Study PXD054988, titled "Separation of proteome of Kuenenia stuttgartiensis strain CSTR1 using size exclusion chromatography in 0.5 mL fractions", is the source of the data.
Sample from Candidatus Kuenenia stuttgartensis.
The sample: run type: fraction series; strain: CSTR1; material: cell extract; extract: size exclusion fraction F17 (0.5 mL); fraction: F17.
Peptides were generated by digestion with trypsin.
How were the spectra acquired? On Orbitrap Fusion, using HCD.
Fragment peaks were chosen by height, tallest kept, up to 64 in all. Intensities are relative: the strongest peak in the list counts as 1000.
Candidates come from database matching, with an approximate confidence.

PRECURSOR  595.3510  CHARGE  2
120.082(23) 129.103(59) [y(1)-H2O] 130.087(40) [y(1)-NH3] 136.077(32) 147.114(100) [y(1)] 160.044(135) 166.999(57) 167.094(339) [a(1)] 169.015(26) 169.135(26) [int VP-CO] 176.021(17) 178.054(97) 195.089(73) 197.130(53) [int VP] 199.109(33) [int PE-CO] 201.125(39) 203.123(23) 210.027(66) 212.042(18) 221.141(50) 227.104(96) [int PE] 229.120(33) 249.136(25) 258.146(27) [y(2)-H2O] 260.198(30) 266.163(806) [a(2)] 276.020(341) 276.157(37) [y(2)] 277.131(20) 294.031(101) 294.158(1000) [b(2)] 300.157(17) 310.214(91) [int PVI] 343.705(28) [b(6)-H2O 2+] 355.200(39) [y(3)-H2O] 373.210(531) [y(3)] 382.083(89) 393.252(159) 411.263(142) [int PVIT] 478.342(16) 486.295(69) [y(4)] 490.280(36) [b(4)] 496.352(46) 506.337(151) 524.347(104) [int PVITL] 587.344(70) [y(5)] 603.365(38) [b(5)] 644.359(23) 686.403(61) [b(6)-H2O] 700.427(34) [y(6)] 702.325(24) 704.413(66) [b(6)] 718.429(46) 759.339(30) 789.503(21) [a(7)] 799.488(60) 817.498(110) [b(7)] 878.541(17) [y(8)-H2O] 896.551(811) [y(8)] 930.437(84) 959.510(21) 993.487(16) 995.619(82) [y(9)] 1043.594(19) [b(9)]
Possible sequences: {"H[Carbamidomethyl]VPVITLPEK": "toss-up, 55%", "[Carbamidomethyl]-HVPVITLPEK": "long shot, 35%"}
Too few site-determining ions to place the modification firmly.
Source protein: Putative superoxide reductase (KsCSTR_48350, Q1PVQ5) | Residues: 24-33 | Taxon: Kuenenia stuttgartiensis